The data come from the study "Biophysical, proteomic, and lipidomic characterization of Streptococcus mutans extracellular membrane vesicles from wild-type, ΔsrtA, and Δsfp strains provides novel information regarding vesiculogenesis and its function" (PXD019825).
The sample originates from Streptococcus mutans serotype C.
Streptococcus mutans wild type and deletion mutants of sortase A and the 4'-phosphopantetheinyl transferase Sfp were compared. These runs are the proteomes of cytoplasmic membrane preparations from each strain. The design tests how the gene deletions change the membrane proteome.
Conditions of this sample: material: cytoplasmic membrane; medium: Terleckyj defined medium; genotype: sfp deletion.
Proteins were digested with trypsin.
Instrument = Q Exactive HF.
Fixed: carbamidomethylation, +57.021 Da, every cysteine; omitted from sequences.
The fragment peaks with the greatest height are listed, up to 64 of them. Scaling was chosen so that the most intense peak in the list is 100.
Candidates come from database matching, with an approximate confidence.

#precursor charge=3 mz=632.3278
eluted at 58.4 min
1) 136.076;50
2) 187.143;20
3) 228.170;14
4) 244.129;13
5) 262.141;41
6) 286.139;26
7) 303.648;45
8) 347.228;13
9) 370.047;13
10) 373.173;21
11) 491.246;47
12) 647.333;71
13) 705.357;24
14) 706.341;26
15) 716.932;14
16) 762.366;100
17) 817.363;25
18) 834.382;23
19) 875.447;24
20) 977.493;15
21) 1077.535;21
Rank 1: VKESGGFITTIDGVTQDK
Posterior probability: 0.90
Other contenders: -
Precursor error: -3.6 ppm
Share of listed intensity explained: 62%
Bond coverage: 8 of 17
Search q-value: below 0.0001
Species: Streptococcus mutans
Measured neutral mass: 1893.962 Da
Order not fixed by the main ion series: V1-K2, E3-F7, G13-V14, T15-Q16, D17-K18
Peak annotations:
b2 228.170
y2-H2O 244.129
y2 262.141
IDG internal 286.139
y3-NH3 373.173
y4 491.246
y6 647.333
b7 705.357
y7 762.366
y8 875.447
y10 1077.535